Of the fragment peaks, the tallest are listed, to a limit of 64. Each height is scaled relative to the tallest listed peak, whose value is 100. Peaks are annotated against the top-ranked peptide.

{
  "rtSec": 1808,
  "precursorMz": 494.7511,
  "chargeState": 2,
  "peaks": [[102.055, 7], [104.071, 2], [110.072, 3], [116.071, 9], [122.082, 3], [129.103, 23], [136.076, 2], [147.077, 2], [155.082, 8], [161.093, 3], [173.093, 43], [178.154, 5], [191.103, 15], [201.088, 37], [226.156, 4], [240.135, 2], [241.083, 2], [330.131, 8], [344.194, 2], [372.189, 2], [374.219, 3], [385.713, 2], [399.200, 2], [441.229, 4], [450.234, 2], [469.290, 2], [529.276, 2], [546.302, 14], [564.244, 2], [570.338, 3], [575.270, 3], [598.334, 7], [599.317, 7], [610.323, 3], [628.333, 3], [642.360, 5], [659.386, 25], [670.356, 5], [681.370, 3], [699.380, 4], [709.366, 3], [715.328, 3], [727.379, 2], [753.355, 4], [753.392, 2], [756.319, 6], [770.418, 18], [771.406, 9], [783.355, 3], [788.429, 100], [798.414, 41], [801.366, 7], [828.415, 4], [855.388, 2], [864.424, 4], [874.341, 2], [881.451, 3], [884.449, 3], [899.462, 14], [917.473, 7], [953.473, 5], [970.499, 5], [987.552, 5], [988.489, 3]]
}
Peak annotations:
- y2, 161.093
- y6, 659.386
- y7, 788.429
- y8, 917.473
- b2, 201.088
- b3, 330.131
- b6, 715.328
- b7, 828.415
- b8, 899.462
- b8++, 450.234
- y6-NH3, 642.360
- y7-H2O, 770.418
- y7-NH3, 771.406
- y7-H2O++, 385.713
- b8-H2O, 881.451
- b8-H2O++, 441.229
- a2, 173.093
- imm E, 102.055
Best match: AEEEQKIAA
How sure: confident, 99%
Modified residues: none
Elemental formula: C41H69N11O17
Mass error: +0.4 ppm
Explained intensity: 55%
Bond coverage: 6 of 8
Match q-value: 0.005
Organism: Homo sapiens
Precursor neutral mass: 987.488 Da
Likely co-fragmented peptide: AEELRAQTA, 2+, precursor 494.76. Ions: y2 191.103, y5 546.302, b5 599.317, b6 670.356, b7 798.414

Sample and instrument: This one is from Homo sapiens. The sample: strain: HCT116; material: colon cancer cells. Proteolytic digestion was not part of the sample preparation. The mass spectrometer used for acquisition was Orbitrap Fusion Lumos.